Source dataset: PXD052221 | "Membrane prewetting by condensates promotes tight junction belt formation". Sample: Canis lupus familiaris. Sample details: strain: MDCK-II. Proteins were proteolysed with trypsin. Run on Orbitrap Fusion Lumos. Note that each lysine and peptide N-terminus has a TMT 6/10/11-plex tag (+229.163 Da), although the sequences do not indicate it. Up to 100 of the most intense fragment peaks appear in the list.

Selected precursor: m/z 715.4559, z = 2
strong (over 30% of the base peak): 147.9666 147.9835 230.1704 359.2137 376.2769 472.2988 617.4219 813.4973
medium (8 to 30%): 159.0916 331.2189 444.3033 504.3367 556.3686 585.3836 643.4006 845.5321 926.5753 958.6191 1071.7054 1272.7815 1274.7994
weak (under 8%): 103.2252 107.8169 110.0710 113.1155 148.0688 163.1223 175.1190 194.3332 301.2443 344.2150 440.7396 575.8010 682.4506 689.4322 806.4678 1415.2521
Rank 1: EIIEVLQK, probability 99%
Monoisotopic mass: 1428.8958 Da; Mass error: +1.0 ppm; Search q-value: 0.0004; Precursor neutral mass: 1428.897 Da
Peak labels: 230.1704 tag ion; 331.2189 a1; 359.2137 b1; 376.2769 y1; 444.3033 a2; 472.2988 b2; 504.3367 y2; 585.3836 b3; 617.4219 y3; 813.4973 b5; 845.5321 y5; 926.5753 b6; 958.6191 y6; 1071.7054 y7